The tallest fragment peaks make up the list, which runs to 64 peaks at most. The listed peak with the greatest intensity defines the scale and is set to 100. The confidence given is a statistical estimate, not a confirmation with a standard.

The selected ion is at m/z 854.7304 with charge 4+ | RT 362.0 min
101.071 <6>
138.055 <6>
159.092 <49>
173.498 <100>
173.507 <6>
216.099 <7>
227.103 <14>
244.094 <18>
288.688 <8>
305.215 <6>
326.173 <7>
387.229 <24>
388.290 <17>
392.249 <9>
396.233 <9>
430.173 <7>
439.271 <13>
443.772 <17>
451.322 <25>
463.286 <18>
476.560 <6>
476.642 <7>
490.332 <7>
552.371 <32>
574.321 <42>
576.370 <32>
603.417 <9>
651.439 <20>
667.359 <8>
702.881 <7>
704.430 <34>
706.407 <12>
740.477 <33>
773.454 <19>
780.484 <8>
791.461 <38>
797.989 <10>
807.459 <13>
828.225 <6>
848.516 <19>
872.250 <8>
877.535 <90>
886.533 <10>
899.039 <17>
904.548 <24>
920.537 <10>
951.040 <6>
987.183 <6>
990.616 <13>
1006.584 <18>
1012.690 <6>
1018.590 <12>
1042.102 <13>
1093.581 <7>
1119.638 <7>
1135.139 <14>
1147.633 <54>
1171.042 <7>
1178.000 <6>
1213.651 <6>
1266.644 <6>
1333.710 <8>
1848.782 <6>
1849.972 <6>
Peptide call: [TMTpro]-SALQSINEWASQTTDGK[TMTpro]LPEVTK[TMTpro]
Confidence in the match: confident
Error: +3.2 ppm; Explained intensity: 68%; Measured neutral mass: 3414.892 Da; Order not fixed by the main ion series: S11-Q12, G16-K17
Explained peaks:
* 101.071 = Imm-Q
* 159.092 = Imm-W
* 216.099 = internal QS
* 227.103 = internal PE
* 244.094 = internal NE
* 305.215 = intact tag
* 326.173 = internal PEV
* 392.249 = b1
* 430.173 = internal NEW
* 439.271 = y5^2+
* 451.322 = y1
* 463.286 = b2
* 490.332 = internal GK[TMTpro]
* 552.371 = y2
* 576.370 = b3
* 603.417 = internal GK[TMTpro]L
* 651.439 = y3
* 704.430 = b4
* 706.407 = internal TDGK[TMTpro]
* 740.477 = y8^2+
* 773.454 = b5-H2O
* 780.484 = y4
* 791.461 = b5
* 797.989 = y9^2+
* 848.516 = y10^2+
* 877.535 = y5
* 886.533 = b6-H2O
* 899.039 = y11^2+
* 904.548 = b6
* 990.616 = y6
* 1006.584 = y13^2+
* 1018.590 = b7
* 1042.102 = y14^2+
* 1119.638 = a8
* 1135.139 = y15^2+
* 1147.633 = b8
* 1213.651 = b17^2+
* 1333.710 = b9

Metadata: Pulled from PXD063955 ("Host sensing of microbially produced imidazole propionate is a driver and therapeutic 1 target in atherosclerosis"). Sample source (organism): Mus musculus. The digestion used trypsin. The measurements used Orbitrap Fusion as the mass spectrometer and HCD for fragmentation.